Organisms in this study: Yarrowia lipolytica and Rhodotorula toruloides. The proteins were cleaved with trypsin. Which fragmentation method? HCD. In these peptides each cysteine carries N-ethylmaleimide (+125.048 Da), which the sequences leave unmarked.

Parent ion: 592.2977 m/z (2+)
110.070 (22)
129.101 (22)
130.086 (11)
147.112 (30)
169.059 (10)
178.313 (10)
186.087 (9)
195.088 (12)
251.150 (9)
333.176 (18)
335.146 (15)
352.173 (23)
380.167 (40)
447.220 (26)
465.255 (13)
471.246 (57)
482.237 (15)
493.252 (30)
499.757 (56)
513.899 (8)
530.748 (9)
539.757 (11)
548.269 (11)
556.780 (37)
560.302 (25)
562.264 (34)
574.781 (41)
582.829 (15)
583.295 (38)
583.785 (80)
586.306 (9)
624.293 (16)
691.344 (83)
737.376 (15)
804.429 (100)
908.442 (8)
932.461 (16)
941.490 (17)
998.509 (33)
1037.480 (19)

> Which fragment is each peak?
Imm-H (110.070), y1-H2O (129.101), y1-NH3 (130.086), y1 (147.112), b2-NH3 (169.059), b2 (186.087), GH internal (195.088), HL internal (251.150), y3 (333.176), a4 (352.173), b4 (380.167), y4 (447.220), a5 (465.255), y8 2+ (471.246), b5 (493.252), y9 2+ (499.757), y10-NH3 2+ (548.269), y10 2+ (556.780), y5 (560.302), prec-H2O 2+ (583.295), prec-NH3 2+ (583.785), b6 (624.293), y6 (691.344), b7 (737.376), y7 (804.429), b9 (908.442), y8 (941.490), y9 (998.509), b10 (1037.480)

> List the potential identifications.
ANGHLMLNGEK 99%

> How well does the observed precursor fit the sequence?
The theoretical m/z is 592.2980, which gives an error of -0.6 ppm.

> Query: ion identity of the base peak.
The identity of the m/z 804.429 peak is y7: the last 7 residues (LMLNGEK), charge 1+.

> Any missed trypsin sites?
No, none.